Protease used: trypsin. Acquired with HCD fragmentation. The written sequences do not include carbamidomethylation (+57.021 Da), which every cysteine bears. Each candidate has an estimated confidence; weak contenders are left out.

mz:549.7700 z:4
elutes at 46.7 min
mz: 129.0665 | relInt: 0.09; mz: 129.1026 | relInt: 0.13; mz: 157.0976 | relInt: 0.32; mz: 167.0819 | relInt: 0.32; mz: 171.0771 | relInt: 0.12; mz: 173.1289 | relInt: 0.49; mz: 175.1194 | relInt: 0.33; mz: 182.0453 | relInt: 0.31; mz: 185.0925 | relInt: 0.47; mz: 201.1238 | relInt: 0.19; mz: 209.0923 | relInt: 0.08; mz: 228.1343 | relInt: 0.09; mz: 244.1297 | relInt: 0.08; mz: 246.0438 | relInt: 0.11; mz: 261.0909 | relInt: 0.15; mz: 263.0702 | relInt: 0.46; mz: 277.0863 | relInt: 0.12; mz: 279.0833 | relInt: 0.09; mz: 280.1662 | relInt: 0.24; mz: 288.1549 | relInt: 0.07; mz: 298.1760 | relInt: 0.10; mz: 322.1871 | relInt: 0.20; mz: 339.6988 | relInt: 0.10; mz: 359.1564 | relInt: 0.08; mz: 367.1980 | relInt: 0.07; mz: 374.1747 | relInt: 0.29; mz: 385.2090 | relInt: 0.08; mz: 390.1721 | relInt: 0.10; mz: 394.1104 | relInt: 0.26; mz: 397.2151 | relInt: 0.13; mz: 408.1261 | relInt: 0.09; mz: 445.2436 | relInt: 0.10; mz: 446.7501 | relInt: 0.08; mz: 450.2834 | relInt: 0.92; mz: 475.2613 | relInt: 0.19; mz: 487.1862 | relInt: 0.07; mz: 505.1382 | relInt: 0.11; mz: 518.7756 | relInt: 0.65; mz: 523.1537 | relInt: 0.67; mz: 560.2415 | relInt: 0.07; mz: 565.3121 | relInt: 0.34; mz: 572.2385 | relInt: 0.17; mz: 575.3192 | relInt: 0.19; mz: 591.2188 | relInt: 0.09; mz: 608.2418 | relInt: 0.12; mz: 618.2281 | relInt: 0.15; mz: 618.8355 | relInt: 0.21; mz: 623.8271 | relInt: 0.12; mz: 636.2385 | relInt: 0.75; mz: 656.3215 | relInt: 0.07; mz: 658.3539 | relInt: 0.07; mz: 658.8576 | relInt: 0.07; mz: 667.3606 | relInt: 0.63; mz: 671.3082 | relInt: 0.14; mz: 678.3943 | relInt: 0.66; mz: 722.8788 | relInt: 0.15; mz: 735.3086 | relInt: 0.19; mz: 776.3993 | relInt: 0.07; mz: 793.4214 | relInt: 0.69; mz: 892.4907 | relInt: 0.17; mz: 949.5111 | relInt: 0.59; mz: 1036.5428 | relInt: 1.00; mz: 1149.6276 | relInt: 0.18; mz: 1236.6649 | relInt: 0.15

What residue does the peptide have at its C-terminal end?
Arginine, symbol R.

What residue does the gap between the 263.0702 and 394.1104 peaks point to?
Observed 131.0402, residue mass 131.0405, matched to methionine (M).

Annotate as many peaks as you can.
129.1026 [internal GV-CO]; 157.0976 [internal GV]; 167.0819 [internal PS-H2O]; 173.1289 [internal SI-CO]; 175.1194 [y1+]; 185.0925 [internal PS]; 201.1238 [internal SI]; 228.1343 [internal VQ]; 244.1297 [internal DK]; 261.0909 [internal ME]; 263.0702 [b2+]; 279.0833 [internal M[Oxidation]M]; 280.1662 [internal PSI-H2O]; 288.1549 [internal SIS]; 298.1760 [internal PSI]; 322.1871 [y2+]; 339.6988 [y5++]; 359.1564 [internal SGVD]; 374.1747 [internal MEL]; 385.2090 [internal PSIS]; 394.1104 [b3+]; 397.2151 [y6++]; 408.1261 [internal M[Oxidation]ME]; 445.2436 [y12+++]; 446.7501 [y7++]; 450.2834 [y3+]; 475.2613 [y8++]; 505.1382 [b4-H2O+]; 518.7756 [y9++]; 523.1537 [b4+]; 565.3121 [y4+]; 572.2385 [b5-CH4SO+]; 575.3192 [y10++]; 608.2418 [a5+]; 618.2281 [b5-H2O+]; 618.8355 [y11++]; 636.2385 [b5+]; 658.3539 [y12-H2O++]; 658.8576 [y12-H2O++ iso1]; 667.3606 [y12++]; 671.3082 [b6-CH4SO+]; 678.3943 [y5+]; 722.8788 [y13-NH3++]; 735.3086 [b6+]; 776.3993 [y6-NH3+]; 793.4214 [y6+]; 892.4907 [y7+]; 949.5111 [y8+]; 1036.5428 [y9+]; 1149.6276 [y10+]; 1236.6649 [y11+]

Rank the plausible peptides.
DM[Oxidation]MELVQPSISGVDLDKFR - high

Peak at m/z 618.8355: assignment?
The peak at m/z 618.8355 comes from y11++, that is, the last 11 residues (SISGVDLDKFR), charge 2+.

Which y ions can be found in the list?
y1, y2, y3, y4, y5, y6, y7, y8, y9, y10, y11 and y12.

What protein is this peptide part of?
Secretagogin (SCGN, O76038), residues 228 to 246.